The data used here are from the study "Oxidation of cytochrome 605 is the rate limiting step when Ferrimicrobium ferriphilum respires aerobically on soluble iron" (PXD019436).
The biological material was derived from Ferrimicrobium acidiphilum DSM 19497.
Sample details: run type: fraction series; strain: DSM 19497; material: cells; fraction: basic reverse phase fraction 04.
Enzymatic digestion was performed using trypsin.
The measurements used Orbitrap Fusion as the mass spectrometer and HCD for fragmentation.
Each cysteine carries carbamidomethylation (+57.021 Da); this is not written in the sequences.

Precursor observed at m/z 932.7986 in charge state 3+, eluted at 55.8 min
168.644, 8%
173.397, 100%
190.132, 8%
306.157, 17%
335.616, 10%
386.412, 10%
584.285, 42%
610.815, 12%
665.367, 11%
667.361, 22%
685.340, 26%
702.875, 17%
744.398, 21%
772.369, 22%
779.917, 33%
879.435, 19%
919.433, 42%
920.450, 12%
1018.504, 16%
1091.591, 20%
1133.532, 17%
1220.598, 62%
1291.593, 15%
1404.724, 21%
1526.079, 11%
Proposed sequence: IGVM(ox)YLGELVELATASDVFSTPAHPY (confidence 0.90)
PTMs: oxidation on M4 | Monoisotopic mass: 2795.3728 Da | Precursor error: +0.4 ppm | Matched intensity: 43% | Measured neutral mass: 2795.374 Da | Termini: one end was not made by the enzyme | Order not fixed by the main ion series: I1-E8, L9-V10, E11-A13, A15-S16, P22-Y26
Annotation:
168.644, 8% "?"
173.397, 100% "?"
190.132, 8% "?"
306.157, 17% "PAH internal"
335.616, 10% "?"
386.412, 10% "?"
584.285, 42% "y5"
610.815, 12% "?"
665.367, 11% "?"
667.361, 22% "?"
685.340, 26% "y6"
702.875, 17% "?"
744.398, 21% "?"
772.369, 22% "y7"
779.917, 33% "?"
879.435, 19% "b8"
919.433, 42% "y8"
920.450, 12% "?"
1018.504, 16% "y9"
1091.591, 20% "b10"
1133.532, 17% "y10"
1220.598, 62% "?"
1291.593, 15% "y12"
1404.724, 21% "b13"
1526.079, 11% "?"